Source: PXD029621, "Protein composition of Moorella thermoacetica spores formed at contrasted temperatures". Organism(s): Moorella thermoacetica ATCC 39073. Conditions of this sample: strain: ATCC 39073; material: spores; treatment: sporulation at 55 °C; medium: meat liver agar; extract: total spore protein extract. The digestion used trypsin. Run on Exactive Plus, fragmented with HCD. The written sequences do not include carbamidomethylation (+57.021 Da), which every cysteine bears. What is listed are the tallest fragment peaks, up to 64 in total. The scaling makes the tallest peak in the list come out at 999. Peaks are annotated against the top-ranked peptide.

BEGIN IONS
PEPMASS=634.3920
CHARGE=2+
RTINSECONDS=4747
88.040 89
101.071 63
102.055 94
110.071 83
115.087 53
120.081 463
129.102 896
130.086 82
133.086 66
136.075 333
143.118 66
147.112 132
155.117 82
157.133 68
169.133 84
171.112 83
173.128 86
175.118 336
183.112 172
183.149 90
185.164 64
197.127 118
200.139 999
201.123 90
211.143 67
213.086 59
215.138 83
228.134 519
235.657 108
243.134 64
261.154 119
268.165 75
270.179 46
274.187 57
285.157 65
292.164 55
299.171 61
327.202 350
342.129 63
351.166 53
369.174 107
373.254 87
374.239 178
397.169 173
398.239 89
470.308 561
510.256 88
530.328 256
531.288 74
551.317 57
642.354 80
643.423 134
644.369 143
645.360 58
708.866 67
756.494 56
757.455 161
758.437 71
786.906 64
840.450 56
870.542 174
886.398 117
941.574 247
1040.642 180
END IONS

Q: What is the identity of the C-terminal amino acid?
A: Lysine, K.

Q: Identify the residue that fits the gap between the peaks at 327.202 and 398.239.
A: Spacing 71.037 -> alanine (A), residue mass 71.037.

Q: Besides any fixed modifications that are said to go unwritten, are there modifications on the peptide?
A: No.

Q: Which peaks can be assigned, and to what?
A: 147.112 [y1]; 261.154 [y2]; 374.239 [y3]; 530.328 [y5]; 756.494 [y7]; 870.542 [y8]; 941.574 [y9]; 1040.642 [y10]; 228.134 [b2]; 327.202 [b3]; 398.239 [b4]; 129.102 [y1-H2O]; 130.086 [y1-NH3]; 200.139 [a2]; 270.179 [int. IGV]; 285.157 [int. VAN]; 299.171 [int. ANL]

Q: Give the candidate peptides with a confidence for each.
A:
  NLVANLIGVLNK | confident

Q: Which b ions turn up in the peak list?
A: b2, b3 and b4.